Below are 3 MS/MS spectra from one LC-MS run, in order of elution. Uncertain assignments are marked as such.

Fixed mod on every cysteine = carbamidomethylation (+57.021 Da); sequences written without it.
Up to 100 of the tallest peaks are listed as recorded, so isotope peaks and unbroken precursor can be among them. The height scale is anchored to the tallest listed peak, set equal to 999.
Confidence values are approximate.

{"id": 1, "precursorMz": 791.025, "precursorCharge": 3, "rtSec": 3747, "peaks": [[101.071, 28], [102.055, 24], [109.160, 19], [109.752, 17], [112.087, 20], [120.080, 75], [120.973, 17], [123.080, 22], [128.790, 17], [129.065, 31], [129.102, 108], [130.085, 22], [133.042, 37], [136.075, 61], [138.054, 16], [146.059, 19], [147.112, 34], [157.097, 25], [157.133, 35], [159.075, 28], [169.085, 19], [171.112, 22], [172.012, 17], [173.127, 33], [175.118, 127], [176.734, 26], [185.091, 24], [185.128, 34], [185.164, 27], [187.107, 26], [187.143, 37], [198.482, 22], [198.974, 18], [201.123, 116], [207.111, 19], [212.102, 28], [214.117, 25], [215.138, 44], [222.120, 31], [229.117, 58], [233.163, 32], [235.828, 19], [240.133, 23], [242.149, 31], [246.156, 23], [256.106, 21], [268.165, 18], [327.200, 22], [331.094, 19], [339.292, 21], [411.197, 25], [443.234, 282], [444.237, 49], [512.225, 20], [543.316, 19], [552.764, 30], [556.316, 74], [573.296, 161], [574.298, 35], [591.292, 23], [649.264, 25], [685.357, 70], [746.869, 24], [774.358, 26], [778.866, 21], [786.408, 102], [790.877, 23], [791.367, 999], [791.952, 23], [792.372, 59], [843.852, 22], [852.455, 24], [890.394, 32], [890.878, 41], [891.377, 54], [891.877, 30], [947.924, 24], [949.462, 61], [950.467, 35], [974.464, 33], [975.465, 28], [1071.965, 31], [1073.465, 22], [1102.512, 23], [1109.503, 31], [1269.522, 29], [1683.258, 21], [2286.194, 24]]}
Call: DLTSRW[Oxidation]AQQCCYTEIPGGGR
Confidence: likely
Other contenders: n/a
Measured neutral mass: 2370.053 Da
Interpreted peaks: 101.07 imm(Q) | 102.06 imm(E) | 112.09 imm(R-NH3) | 133.04 imm(C(cam)) | 136.08 imm(Y) | 175.12 y1+ | 187.14 int. LT-CO | 201.12 a2+ | 212.10 int. PGG | 215.14 int. LT | 222.12 y5++ | 229.12 b2+ | 268.17 int. IPG | 443.23 y5+ | 444.24 y5+ iso1 | 556.32 y6+ | 573.30 b5+ | 574.30 b5+ iso1 | 685.36 y7+ | 786.41 y8+ | 843.85 b13++ | 890.88 y15-H2O++ | 891.38 y15-NH3++ | 891.88 y15-NH3++ iso1 | 949.46 y9+ | 950.47 y9+ iso1 | 974.46 b8+ | 975.47 b8+ iso1 | 1071.97 y18++ | 1102.51 b9+ | 1109.50 y10+ | 1269.52 y11+

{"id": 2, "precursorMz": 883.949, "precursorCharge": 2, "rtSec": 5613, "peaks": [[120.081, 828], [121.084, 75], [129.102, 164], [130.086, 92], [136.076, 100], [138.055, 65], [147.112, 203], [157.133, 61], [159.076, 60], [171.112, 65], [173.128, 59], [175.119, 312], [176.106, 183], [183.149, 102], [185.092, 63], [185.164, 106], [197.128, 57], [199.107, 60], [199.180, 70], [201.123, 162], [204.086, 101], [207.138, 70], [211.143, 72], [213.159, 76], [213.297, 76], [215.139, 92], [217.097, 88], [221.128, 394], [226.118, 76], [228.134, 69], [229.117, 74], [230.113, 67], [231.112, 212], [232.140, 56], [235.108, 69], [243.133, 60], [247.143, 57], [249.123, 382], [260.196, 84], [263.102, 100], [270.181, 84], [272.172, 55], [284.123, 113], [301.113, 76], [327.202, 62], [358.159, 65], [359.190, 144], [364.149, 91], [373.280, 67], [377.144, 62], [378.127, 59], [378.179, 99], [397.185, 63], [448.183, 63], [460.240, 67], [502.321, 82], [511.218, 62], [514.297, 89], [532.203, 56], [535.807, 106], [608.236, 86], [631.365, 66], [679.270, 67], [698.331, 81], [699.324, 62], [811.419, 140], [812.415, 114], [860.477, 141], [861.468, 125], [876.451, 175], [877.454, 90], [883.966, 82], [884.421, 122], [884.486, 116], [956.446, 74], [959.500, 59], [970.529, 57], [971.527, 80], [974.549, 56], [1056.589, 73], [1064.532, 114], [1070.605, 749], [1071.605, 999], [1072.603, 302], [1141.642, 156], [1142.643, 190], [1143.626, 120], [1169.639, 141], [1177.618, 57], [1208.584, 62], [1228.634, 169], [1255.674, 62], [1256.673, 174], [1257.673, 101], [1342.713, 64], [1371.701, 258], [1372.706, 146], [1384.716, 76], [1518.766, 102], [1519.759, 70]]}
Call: FTFDN[Deamidated]APITQEELIK
Confidence: near certain
Other contenders: n/a
Modified residues: deamidation on N5
Elemental formula: C81H123N17O27
Share of listed intensity explained: 54%
Measured neutral mass: 1765.883 Da
Interpreted peaks: 120.08 imm(F) | 121.08 imm(F) iso1 | 129.10 y1-H2O+ | 130.09 y1-NH3+ | 147.11 y1+ | 221.13 a2+ | 231.11 b2-H2O+ | 249.12 b2+ | 260.20 y2+ | 284.12 int. N[Deamidated]AP | 364.15 int. TFD | 373.28 y3+ | 378.13 int. FDN[Deamidated] | 378.18 b3-H2O+ | 502.32 y4+ | 511.22 b4+ | 535.81 y9++ | 608.24 b5-H2O+ | 631.37 y5+ | 679.27 b6-H2O+ | 698.33 int. PITQEE | 860.48 y7+ | 1070.61 y9+ | 1071.61 y9+ iso1 | 1072.60 y9+ iso2 | 1141.64 y10+ | 1142.64 y10+ iso1 | 1256.67 y11+ | 1257.67 y11+ iso1 | 1371.70 y12+ | 1372.71 y12+ iso1 | 1518.77 y13+ | 1519.76 y13+ iso1

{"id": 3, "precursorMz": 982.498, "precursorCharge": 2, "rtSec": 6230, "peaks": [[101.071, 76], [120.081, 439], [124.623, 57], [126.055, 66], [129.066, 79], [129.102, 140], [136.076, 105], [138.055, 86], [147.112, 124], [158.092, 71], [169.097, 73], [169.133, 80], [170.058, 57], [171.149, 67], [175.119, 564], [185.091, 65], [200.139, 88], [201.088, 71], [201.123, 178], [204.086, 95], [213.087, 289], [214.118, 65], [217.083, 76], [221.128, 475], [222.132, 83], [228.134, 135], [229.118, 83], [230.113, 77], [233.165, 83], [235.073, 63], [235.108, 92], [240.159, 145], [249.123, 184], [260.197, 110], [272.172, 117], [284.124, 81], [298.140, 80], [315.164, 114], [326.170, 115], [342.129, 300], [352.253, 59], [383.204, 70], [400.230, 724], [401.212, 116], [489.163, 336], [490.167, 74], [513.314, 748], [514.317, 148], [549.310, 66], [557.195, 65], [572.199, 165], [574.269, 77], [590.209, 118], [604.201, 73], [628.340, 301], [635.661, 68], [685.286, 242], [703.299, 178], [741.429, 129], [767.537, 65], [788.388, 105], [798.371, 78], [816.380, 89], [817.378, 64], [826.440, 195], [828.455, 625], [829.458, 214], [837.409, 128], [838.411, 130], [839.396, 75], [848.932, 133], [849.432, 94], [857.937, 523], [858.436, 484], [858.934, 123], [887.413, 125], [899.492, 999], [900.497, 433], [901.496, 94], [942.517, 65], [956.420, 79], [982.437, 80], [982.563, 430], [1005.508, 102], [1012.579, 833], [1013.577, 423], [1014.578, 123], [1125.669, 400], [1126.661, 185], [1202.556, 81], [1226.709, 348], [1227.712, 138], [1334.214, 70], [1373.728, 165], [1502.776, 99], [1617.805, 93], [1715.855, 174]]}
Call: TFPDEM[Oxidation]TLLASLDLPQR at M+1
Confidence: near certain
Other contenders: n/a
Modified residues: oxidation on M6
Elemental formula: C86H139N21O29S
Share of listed intensity explained: 68%
Measured neutral mass: 1962.981 Da (M+1 peak)
Interpreted peaks: 101.07 imm(Q) | 120.08 imm(F) | 158.09 y1-NH3+ | 175.12 y1+ | 185.09 int. PD-CO | 201.12 int. SL | 213.09 int. PD | 221.13 a2+ | 222.13 a2+ iso1 | 229.12 int. LD | 249.12 b2+ | 326.17 int. DLP | 342.13 int. PDE | 383.20 y3-NH3+ | 400.23 y3+ | 489.16 int. PDEM[Oxidation] | 490.17 int. PDEM[Oxidation] iso1 | 513.31 y4+ | 514.32 y4+ iso1 | 590.21 int. PDEM[Oxidation]T | 628.34 y5+ | 703.30 int. PDEM[Oxidation]TL | 741.43 y6+ | 828.46 y7+ | 829.46 y7+ iso1 | 848.93 y15-H2O++ | 849.43 y15-H2O++ iso1 | 857.94 y15++ | 858.44 y15++ iso1 | 858.93 y15++ iso2 | 887.41 b8-CH4SO+ | 899.49 y8+ | 900.50 y8+ iso1 | 901.50 y8+ iso2 | 1012.58 y9+ | 1013.58 y9+ iso1 | 1014.58 y9+ iso2 | 1125.67 y10+ | 1226.71 y11+ | 1227.71 y11+ iso1 | 1502.78 y13+ | 1617.81 y14+

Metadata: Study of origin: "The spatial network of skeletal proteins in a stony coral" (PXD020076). This sample is of Stylophora pistillata origin. Bleached skeletal powder cross-linked with BS3 (5 or 10 mM), decalcified in 0.5 M EDTA into soluble and insoluble fractions, SDS-PAGE stacked, in-gel trypsin digestion; C18 reversed-phase LC-MS/MS on Q Exactive HF, cross-link search. Sample conditions: material: skeleton (cleaned skeletal powder); treatment: BS3 cross-linking; extract: EDTA-insoluble skeletal organic matrix. Proteins were digested with trypsin. Source instrument: Q Exactive HF.